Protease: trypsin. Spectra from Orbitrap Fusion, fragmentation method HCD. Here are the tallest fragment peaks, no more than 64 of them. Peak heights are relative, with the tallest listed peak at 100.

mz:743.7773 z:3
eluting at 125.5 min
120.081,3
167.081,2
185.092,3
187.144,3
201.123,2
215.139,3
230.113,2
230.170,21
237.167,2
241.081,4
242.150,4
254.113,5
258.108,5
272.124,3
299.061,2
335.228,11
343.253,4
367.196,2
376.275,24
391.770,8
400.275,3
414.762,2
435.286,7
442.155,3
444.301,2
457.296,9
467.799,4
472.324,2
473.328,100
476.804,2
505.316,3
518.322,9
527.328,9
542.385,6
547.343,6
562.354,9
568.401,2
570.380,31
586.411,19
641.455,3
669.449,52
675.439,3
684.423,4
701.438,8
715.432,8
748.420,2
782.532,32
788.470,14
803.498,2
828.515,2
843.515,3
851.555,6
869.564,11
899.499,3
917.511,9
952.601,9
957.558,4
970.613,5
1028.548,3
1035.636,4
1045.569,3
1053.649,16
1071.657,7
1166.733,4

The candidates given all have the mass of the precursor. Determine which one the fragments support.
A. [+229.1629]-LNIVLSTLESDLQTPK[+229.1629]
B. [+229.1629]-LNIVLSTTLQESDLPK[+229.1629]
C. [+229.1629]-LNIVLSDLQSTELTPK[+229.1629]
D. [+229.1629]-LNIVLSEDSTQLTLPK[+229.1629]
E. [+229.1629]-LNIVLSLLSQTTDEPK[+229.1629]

Choice B ([+229.1629]-LNIVLSTTLQESDLPK[+229.1629]).

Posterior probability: 0.99
Fragment annotation: int TL-CO at 187.144; int LS at 201.123; int TL at 215.139; int QE-CO at 230.113; intact tag at 230.170; y2²⁺ at 237.167; int LQ at 242.150; int QE at 258.108; b1 at 343.253; y1 at 376.275; b2 at 457.296; y2 at 473.328; a3 at 542.385; y3-H2O at 568.401; b3 at 570.380; y3 at 586.411; a4 at 641.455; b4 at 669.449; y4 at 701.438; b5 at 782.532; y5 at 788.470; b6-H2O at 851.555; b6 at 869.564; y6-H2O at 899.499; y6 at 917.511; b7-H2O at 952.601; b7 at 970.613; y7-NH3 at 1028.548; y7 at 1045.569; b8-H2O at 1053.649; b8 at 1071.657; b9-H2O at 1166.733